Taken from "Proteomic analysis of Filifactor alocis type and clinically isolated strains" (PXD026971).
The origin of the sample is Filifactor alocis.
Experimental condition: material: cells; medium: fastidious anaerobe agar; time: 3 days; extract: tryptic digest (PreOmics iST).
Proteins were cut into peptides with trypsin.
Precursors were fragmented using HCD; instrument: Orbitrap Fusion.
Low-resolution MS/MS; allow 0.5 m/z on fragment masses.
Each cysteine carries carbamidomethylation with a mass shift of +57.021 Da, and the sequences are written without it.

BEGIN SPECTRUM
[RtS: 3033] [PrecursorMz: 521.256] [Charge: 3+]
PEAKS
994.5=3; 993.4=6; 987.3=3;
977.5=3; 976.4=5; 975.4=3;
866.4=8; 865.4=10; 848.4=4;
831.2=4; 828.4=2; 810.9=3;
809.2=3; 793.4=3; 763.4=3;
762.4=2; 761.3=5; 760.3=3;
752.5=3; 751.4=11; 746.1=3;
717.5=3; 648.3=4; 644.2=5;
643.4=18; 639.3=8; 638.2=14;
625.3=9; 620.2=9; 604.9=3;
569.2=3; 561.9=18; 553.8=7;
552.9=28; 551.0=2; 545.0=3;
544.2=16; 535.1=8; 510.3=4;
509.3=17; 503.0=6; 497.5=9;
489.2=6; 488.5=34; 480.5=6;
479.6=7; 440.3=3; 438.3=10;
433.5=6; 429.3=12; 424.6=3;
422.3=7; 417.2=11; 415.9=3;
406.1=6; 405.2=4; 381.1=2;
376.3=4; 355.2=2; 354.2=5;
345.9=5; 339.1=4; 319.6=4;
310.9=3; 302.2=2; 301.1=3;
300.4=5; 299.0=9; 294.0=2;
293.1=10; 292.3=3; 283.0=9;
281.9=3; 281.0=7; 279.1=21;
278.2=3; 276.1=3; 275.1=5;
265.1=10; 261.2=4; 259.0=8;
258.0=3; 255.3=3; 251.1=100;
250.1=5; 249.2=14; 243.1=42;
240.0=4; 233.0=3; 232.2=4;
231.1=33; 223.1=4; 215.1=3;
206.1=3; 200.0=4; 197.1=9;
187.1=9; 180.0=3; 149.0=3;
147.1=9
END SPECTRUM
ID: EFYEQNLEAYKK (99%)
Monoisotopic mass: 1560.7460 Da
Bond coverage: 10 of 11
Protein: ABC transporter, substrate-binding protein (HMPREF0389_00894, D6GQB9)
Residues: 168-179
Protein's organism: Filifactor alocis
Neutral mass: 1560.746 Da
Order not fixed by the main ion series: E1-F2
Marked peaks: y1 147.1 | y2 275.1 | y3 438.3 | y4 509.3 | y5 638.2 | y6 751.4 | y6^3 251.1 | y7 865.4 | y8 993.4 | y8^2 497.5 | y9^2 561.9 | y10^2 643.4 | y10^3 429.3 | b4 569.2 | y8-18^2 488.5 | y9-18^2 552.9 | y4 iso1 510.3 | y5 iso1 639.3 | y6 iso1 752.5 | y8 iso1 994.5